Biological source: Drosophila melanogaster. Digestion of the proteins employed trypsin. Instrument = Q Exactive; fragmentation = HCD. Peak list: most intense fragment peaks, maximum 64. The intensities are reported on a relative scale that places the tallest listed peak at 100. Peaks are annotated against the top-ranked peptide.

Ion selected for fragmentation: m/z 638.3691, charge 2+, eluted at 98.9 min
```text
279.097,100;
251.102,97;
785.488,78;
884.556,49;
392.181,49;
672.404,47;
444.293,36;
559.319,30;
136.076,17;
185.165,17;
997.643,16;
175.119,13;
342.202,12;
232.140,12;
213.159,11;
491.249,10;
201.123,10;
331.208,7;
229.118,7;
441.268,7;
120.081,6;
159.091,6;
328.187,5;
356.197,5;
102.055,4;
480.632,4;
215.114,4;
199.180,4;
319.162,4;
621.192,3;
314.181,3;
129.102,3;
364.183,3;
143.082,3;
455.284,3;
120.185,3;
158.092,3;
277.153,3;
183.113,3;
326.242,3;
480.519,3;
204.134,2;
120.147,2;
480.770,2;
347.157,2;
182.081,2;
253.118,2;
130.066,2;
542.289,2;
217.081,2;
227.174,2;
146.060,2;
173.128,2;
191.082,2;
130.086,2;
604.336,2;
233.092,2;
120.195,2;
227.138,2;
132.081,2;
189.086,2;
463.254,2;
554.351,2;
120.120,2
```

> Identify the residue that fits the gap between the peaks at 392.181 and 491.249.
Observed difference: 99.068. Matching residue: valine (V). Residue mass: 99.068.

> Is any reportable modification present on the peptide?
No.

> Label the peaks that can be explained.
y1 +R (175.119), y2 +G (232.140), y3 +V (331.208), y4 +L (444.293), y5 +D (559.319), y6 +L (672.404), y7 +L (785.488), y8 +V (884.556), y9 +L (997.643), b2 +DY (279.097), b3 +L (392.181), b4 +V (491.249), b5 +L (604.336), y1-NH3 (158.092), y2-NH3 (215.114), y3-NH3 (314.181), y5-NH3 (542.289), a2 (251.102), a3 (364.183), a4 (463.254), internal LV-CO (185.165), internal LL-CO (199.180), internal LD-CO (201.123), internal LV (213.159), internal LL (227.174), internal LD (229.118), internal YL (277.153), internal LVL (326.242), internal DLV (328.187), internal LLD (342.202), internal VLLD (441.268), internal LLDL (455.284), immonium Y (136.076)

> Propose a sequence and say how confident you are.
DYLVLLDLVGR (99%)